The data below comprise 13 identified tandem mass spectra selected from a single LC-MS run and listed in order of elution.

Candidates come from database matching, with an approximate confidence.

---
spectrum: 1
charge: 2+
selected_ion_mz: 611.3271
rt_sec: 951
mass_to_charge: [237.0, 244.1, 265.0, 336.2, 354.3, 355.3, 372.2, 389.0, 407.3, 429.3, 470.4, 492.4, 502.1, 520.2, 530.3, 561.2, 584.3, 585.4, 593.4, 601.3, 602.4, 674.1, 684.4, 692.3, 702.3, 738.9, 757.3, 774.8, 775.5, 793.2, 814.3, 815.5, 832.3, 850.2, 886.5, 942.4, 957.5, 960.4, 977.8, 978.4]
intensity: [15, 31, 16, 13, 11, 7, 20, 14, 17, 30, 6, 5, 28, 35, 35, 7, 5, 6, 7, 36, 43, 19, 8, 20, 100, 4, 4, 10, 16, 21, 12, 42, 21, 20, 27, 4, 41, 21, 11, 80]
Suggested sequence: TYAAITATGQPK
Confidence: very strong, 99%
Next best: none found
Fragment ions:
y(7)+: 702.3
b(10)+: 978.4
prec-H2O++: 602.4
y(8)+: 815.5
y(10)+: 957.5
y(6)+: 601.3
b(5)+: 520.2
y(5)+: 530.3
y(2)+: 244.1
y(4)+: 429.3
b(5)-H2O+: 502.1
y(9)+: 886.5
b(10)-H2O+: 960.4
b(8)+: 793.2
b(9)-H2O+: 832.3
b(7)+: 692.3
y(3)+: 372.2
b(9)+: 850.2
b(4)+: 407.3
b(8)-H2O+: 775.5
b(2)+: 265.0
a(2)+: 237.0
b(4)-H2O+: 389.0
b(3)+: 336.2
y(7)-H2O+: 684.4
a(6)+: 593.4
y(11)++: 561.2
y(10)-H2O++: 470.4
a(5)+: 492.4
y(6)-NH3+: 584.3

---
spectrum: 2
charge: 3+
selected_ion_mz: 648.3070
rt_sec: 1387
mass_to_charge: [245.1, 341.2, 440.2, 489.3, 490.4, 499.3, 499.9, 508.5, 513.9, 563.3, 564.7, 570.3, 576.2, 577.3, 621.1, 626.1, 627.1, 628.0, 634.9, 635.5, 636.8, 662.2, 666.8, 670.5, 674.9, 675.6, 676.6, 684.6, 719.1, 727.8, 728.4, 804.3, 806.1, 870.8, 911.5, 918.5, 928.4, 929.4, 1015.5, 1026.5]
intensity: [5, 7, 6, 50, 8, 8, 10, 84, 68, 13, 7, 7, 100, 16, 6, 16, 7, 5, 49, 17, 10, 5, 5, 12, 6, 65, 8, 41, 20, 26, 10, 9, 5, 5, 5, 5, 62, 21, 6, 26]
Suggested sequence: FSISHENLPNEVSPGC(+57.02)R
Confidence: strong, 90%
Next best: none found
Fragment ions:
y(5)+: 576.2
y(9)++: 508.5
b(8)+: 928.4
y(4)+: 489.3
b(11)++: 634.9
b(12)++: 684.6
b(13)++: 727.8
b(8)+ 13C: 929.4
b(13)-H2O++ or b(13)-NH3++: 719.1
y(5)+ 13C: 577.3
y(7)+: 804.3
y(4)+ 13C: 490.4
y(9)-H2O++: 499.3
y(9)+: 1015.5
y(8)+: 918.5
y(4)++: 245.1

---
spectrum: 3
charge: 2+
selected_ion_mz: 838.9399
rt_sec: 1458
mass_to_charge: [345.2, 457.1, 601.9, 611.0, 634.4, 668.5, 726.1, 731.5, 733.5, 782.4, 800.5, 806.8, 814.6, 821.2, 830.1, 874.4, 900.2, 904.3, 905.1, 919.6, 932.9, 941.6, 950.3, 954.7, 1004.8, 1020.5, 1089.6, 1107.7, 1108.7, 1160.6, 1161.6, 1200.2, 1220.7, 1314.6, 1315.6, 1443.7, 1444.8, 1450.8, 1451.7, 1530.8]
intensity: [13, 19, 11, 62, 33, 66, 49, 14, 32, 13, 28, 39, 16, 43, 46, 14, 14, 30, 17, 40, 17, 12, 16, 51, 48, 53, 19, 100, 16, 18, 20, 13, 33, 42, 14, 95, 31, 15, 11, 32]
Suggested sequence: LIDDLSTSVVRDESK
Confidence: very strong, 99%
Next best: none found
Fragment ions:
y(10)+: 1107.7
b(13)+: 1443.7
y(12)++: 668.5
y(11)++: 611.0
y(9)+: 1020.5
y(13)++: 726.1
prec-H2O++: 830.1
b(12)+: 1314.6
y(8)+: 919.6
y(11)+: 1220.7
y(5)+: 634.4
y(6)+: 733.5
b(14)+: 1530.8
b(13)+ 13C: 1444.8
y(10)-H2O+: 1089.6
b(4)+: 457.1
y(7)-H2O+: 814.6
y(10)+ 13C: 1108.7
y(13)+: 1450.8
b(12)+ 13C: 1315.6
y(14)++: 782.4
y(3)-H2O+: 345.2
y(13)+ 13C: 1451.7
y(11)-H2O++: 601.9

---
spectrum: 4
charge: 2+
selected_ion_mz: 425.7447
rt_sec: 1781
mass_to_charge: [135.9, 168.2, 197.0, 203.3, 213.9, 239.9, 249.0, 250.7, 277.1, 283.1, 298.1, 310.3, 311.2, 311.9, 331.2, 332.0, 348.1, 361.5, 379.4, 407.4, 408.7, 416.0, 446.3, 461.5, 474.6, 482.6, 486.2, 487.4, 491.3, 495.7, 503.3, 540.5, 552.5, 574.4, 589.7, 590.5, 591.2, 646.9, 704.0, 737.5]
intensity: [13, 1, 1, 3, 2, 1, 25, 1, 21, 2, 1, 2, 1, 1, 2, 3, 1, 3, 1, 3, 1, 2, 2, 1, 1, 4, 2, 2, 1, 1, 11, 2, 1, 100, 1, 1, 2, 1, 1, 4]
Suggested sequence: LYAGWLK
Confidence: very strong, 99%
Next best: none found
Fragment ions:
y(5)+: 574.4
a(2)+: 249.0
b(2)+: 277.1
Imm-Y: 135.9
y(4)+: 503.3
y(6)+: 737.5
y(4)-NH3+: 486.2
y(3)+: 446.3

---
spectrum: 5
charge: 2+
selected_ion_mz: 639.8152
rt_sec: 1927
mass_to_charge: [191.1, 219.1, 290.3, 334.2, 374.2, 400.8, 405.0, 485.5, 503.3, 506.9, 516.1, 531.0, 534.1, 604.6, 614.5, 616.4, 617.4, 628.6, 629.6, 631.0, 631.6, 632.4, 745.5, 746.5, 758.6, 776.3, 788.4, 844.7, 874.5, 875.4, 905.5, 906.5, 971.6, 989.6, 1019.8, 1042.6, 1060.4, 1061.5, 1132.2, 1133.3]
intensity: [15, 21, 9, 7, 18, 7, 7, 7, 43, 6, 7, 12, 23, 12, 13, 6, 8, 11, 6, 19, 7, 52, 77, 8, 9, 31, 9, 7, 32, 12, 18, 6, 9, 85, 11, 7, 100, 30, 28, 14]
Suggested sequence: AFADELEENLK
Confidence: very strong, 99%
Next best: none found
Fragment ions:
y(9)+: 1060.4
y(8)+: 989.6
y(6)+: 745.5
y(5)+: 632.4
y(4)+: 503.3
y(7)+: 874.5
b(7)+: 776.3
y(9)+ 13C: 1061.5
b(5)+: 534.1
b(2)+: 219.1
prec-H2O++: 631.0
b(8)+: 905.5
y(3)+: 374.2
a(2)+: 191.1
y(9)++: 531.0
y(10)++: 604.6
y(7)+ 13C: 875.4
y(8)-H2O+: 971.6
b(3)+: 290.3
y(6)+ 13C: 746.5
b(4)+: 405.0
b(5)-H2O+: 516.1
y(9)-H2O+: 1042.6
b(8)+ 13C: 906.5

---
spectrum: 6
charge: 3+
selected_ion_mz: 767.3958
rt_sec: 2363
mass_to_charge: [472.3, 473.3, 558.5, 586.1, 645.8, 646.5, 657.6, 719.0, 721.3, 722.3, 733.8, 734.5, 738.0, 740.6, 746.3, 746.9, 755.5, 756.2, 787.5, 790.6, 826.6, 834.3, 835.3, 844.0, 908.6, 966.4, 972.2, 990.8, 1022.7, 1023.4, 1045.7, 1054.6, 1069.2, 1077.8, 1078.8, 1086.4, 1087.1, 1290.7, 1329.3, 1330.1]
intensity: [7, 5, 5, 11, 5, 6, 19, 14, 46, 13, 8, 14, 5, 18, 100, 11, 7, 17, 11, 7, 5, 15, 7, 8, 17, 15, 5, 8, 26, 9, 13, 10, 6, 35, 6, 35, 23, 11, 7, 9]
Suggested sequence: KQLDEIVALGFDHLPVC(+57.02)M(+15.99)AK
Confidence: very strong, 99%
Next best: none found
Fragment ions:
y(6)+: 721.3
b(19)++: 1077.8
y(9)+: 1086.4
y(18)++: 1022.7
y(16)++: 908.6
y(7)+: 834.3
y(17)++: 966.4
y(6)+ 13C: 722.3
y(11)+: 1290.7
y(14)++: 787.5
y(15)++: 844.0
b(13)++: 733.8
b(14)++: 790.6
y(7)+ 13C: 835.3
y(13)++: 738.0
y(11)++: 645.8
b(7)+: 826.6

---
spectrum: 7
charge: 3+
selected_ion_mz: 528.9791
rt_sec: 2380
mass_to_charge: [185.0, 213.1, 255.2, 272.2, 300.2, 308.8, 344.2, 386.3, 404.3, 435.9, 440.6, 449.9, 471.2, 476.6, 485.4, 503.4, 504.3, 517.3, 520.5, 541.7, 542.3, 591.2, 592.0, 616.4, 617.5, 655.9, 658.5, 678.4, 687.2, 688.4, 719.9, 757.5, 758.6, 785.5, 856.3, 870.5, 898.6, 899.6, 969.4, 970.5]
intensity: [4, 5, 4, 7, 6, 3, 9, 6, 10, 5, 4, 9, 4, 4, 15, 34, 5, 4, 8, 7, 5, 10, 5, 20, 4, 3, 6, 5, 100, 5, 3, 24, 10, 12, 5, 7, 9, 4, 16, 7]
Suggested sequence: VITDKDILALVEQK
Confidence: very strong, 99%
Next best: none found
Fragment ions:
y(12)++: 687.2
y(4)+: 503.4
a(7)+: 757.5
y(5)+: 616.4
b(9)++ or y(4)-H2O+: 485.4
b(7)+: 785.5
y(3)+: 404.3
b(11)++: 591.2
b(8)+: 898.6
b(8)++: 449.9
y(6)++: 344.2
y(4)+ 13C: 504.3
b(2)+: 213.1
y(5)+ 13C: 617.5
b(8)+ 13C: 899.6
y(5)++: 308.8
b(12)++: 655.9
b(13)++: 719.9

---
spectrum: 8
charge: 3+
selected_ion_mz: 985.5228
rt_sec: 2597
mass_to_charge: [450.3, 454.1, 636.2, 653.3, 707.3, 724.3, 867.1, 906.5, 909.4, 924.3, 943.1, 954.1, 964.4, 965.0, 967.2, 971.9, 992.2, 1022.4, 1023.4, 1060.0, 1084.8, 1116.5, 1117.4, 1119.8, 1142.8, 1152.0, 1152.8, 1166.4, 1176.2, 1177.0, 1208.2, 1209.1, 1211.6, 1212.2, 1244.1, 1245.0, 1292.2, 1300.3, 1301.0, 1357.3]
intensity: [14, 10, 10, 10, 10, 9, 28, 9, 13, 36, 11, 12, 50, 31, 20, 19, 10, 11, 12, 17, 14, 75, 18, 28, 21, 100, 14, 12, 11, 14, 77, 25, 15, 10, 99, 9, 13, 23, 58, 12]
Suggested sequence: NAGLLAIANALEENKEALAAANQVDM(+15.99)KR
Confidence: strong, 90%
Next best: none found
Fragment ions:
y(21)++: 1152.0
y(23)++: 1244.1
y(22)++: 1208.2
y(20)++: 1116.5
y(10)+: 1119.8
y(24)++: 1300.3
y(21)-H2O++: 1142.8
y(17)++: 967.2
y(3)+: 450.3
b(19)++: 954.1
y(7)++: 454.1
y(7)+: 906.5

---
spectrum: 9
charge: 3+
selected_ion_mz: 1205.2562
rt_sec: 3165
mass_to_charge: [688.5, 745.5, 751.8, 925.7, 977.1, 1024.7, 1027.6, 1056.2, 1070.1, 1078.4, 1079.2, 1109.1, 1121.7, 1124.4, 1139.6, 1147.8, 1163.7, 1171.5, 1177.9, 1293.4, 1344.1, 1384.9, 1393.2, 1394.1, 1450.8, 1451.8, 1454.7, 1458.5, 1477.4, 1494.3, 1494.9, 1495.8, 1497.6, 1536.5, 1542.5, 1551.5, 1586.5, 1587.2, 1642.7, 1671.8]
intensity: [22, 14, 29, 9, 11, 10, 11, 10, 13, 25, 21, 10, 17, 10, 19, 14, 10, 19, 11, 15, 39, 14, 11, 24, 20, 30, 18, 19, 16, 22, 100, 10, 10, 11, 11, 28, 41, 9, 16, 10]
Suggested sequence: TAVGIAISDVTEDWSDC(+57.02)FGTIYGDDLKNPAALAK
Confidence: strong, 90%
Next best: none found
Fragment ions:
y(27)++: 1494.9
y(29)++: 1586.5
y(24)++: 1344.1
y(28)++: 1551.5
y(20)++: 1078.4
y(25)++: 1394.1
y(13)++: 688.5
y(21)++: 1171.5
b(14)+: 1458.5
b(12)-H2O+: 1139.6
b(16)-H2O+ or b(31)++: 1642.7
y(23)++: 1293.4
y(31)++: 1671.8
y(9)+: 925.7

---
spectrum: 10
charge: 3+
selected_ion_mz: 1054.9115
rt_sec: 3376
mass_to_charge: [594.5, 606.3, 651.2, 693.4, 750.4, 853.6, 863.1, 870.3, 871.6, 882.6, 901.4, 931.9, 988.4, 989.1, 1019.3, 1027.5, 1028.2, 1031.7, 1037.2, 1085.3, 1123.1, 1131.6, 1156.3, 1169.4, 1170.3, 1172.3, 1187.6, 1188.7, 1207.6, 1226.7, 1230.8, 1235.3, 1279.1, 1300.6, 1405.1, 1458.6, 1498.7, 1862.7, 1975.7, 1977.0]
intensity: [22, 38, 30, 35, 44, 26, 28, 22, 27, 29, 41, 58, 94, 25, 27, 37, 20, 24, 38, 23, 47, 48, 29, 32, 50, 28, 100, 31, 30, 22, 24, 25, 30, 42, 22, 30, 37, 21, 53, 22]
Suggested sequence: AVAIANYVVGSGINTYLGVIPQVLGSPNFTK
Confidence: strong, 90%
Next best: none found
Fragment ions:
y(11)+: 1187.6
b(20)++: 988.4
b(19)++: 931.9
y(22)++: 1131.6
y(7)+: 750.4
y(12)+: 1300.6
b(9)+: 901.4
b(21)++: 1037.2
y(5)+: 606.3
b(11)-H2O+: 1027.5
y(6)+: 693.4
y(11)+ 13C: 1188.7
y(12)++: 651.2
b(26)++: 1279.1
b(29)++: 1458.6
b(24)++: 1207.6
b(18)++: 882.6
y(23)-H2O++: 1172.3
y(24)++: 1230.8
y(11)++: 594.5
y(27)++: 1405.1
b(25)-H2O++: 1226.7
b(19)+: 1862.7
b(21)-H2O++: 1028.2

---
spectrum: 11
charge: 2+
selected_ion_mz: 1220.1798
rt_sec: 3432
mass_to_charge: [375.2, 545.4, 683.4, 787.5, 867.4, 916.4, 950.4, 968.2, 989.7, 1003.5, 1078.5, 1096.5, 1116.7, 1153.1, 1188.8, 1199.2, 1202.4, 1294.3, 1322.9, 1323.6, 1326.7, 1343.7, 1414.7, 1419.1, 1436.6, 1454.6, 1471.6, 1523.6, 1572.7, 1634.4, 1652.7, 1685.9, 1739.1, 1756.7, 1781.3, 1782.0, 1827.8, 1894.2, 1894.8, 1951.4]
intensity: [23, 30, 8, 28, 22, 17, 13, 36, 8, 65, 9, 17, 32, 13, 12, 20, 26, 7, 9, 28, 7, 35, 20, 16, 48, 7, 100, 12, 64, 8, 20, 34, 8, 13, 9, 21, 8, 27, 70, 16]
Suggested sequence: AQLADIAALTGAQVISEEIGLDLK
Confidence: strong, 90%
Next best: none found
Fragment ions:
y(14)+: 1471.6
b(19)+: 1894.8
y(9)+: 1003.5
y(15)+: 1572.7
b(15)+: 1436.6
b(10)+: 968.2
y(12)+: 1343.7
y(16)+: 1685.9
y(10)+: 1116.7
y(5)+: 545.4
b(14)+: 1323.6
y(7)+: 787.5
y(3)+: 375.2
b(9)+: 867.4
b(18)+: 1782.0
b(17)+: 1652.7
y(13)+: 1414.7
y(8)+: 916.4
b(12)+: 1096.5
y(17)+: 1756.7
b(10)-H2O+: 950.4
b(16)+: 1523.6
b(12)-H2O+: 1078.5
b(7)+: 683.4
y(17)-H2O+: 1739.1
y(18)+: 1827.8
y(12)-NH3+: 1326.7
y(14)-NH3+: 1454.6

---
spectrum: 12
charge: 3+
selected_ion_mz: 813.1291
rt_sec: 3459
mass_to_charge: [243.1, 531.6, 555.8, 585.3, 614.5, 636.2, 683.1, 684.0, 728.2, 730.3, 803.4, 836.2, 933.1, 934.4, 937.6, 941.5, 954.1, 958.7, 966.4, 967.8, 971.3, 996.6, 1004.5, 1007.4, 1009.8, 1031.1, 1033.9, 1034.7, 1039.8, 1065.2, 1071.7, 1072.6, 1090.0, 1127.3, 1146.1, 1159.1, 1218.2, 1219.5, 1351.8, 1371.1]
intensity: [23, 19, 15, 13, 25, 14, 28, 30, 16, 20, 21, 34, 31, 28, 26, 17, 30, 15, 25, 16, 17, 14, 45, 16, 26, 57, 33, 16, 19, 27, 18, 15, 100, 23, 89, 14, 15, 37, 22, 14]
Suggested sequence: LGANEAPPAIVSVFLGEQLTAVLK
Confidence: strong, 90%
Next best: none found
Fragment ions:
b(22)++: 1090.0
b(23)++: 1146.1
b(21)-H2O++: 1031.1
b(20)++: 1004.5
b(13)+: 1219.5
b(19)++: 954.1
b(14)++: 684.0
b(10)+: 934.4
y(2)-NH3+ or b(5)++: 243.1
b(9)-H2O+: 803.4
y(5)+: 531.6
y(10)+: 1071.7
y(18)++ or y(9)-NH3+: 941.5
y(9)+: 958.7
y(10)+ 13C: 1072.6
b(7)-NH3+: 636.2

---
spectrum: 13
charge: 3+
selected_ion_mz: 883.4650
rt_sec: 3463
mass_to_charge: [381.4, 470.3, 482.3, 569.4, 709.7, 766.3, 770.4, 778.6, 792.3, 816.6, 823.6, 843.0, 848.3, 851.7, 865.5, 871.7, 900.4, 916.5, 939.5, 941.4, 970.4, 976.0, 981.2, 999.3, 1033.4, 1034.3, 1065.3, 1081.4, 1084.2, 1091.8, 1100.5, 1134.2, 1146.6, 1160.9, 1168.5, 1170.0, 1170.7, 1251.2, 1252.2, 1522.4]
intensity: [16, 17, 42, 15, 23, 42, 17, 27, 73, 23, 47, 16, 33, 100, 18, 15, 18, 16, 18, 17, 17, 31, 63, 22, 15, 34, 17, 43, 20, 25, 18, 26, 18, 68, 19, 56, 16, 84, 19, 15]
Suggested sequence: GLEGLEEATVTDLALALEGGVQTAYK
Confidence: strong, 90%
Next best: none found
Fragment ions:
b(16)++: 792.3
b(24)++: 1170.0
y(8)+: 823.6
y(7)+: 766.3
y(4)+: 482.3
y(16)-H2O++: 816.6
b(10)+: 999.3
b(22)++: 1084.2
y(22)++: 1146.6
b(9)+: 900.4
b(11)+: 1100.5
b(5)+: 470.3
y(10)+: 1065.3
b(20)++: 970.4
y(3)+: 381.4
y(18)-H2O++: 916.5

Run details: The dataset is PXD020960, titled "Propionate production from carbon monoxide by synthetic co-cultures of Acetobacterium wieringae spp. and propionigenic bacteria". Species listed for the study: Acetobacterium wieringae and Anaerotignum neopropionicum DSM 3847. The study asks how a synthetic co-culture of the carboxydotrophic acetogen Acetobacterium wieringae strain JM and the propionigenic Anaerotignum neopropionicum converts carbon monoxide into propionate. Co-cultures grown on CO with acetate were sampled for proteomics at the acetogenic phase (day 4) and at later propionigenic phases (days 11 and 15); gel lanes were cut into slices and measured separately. The sample: strain: Acetobacterium wieringae strain JM + Anaerotignum neopropionicum DSM 3847; material: cell pellet; treatment: carbon monoxide with 20 mM acetate; medium: basal medium with 1 mM formate, 0.1 g/L yeast extract, 20 mM acetate, CO/N2/CO2 (50:30:20) headspace; time: day 4; extract: SDS lysate, in-gel trypsin digest; fraction: gel slice 2. Digestion of the proteins employed trypsin. The instrument in this experiment was LTQ Orbitrap; ions were fragmented by CID. MS2 resolution: low (0.5 m/z tolerance).